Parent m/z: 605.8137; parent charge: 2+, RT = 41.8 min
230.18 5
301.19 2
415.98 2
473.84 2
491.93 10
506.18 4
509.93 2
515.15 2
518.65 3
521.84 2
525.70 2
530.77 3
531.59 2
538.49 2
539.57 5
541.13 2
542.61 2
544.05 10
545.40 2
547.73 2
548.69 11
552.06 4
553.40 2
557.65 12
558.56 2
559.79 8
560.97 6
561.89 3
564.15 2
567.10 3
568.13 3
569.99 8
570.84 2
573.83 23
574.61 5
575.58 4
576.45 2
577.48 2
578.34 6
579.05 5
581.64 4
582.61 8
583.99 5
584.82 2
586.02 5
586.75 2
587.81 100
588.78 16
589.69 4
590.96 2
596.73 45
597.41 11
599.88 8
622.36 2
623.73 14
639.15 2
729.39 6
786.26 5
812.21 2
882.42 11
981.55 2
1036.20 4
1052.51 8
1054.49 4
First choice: [TMT6plex]-VWDVFC[Carbamidomethyl]R
Probability correct: 35%
Alternative assignments: nothing close
Peak annotations: 596.73 (precursor-18(2+)), 882.42 (y_6), 729.39 (b_4), 301.19 (a_1)

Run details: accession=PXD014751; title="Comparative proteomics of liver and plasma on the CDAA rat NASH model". Derived from Rattus norvegicus. Sample details: strain: Han Wistar (RjHan:WI); time: 12 weeks on diet; diet: CDAA and CSAA animals mixed in one TMT plex. Proteins were digested with trypsin. The instrument was Orbitrap Fusion Lumos, and the fragmentation method was CID. Expect fragment mass errors of up to 0.5 m/z.